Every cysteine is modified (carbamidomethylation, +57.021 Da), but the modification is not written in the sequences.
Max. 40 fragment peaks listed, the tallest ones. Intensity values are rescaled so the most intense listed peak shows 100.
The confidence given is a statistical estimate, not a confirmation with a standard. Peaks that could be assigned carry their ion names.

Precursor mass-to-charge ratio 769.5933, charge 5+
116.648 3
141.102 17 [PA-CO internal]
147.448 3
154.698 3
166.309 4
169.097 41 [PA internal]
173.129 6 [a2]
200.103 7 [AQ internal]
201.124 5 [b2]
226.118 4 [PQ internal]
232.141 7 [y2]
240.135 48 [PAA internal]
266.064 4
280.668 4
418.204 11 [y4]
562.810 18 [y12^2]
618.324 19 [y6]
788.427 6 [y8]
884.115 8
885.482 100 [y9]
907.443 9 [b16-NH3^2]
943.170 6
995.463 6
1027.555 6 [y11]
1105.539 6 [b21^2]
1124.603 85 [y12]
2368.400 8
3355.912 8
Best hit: SLPQGHFQERPETHSVPAPGGPAAQAAPAAPGLSLGEGR picked at isotope +1
Estimated confidence: low, 60%
Lower-ranked matches: another sequence or form (low, 40%)
Observed mass: 3842.930 Da (M+1 peak)

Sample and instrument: Biological source: Homo sapiens. Protein digestion was performed with trypsin. Spectra were acquired by HCD fragmentation.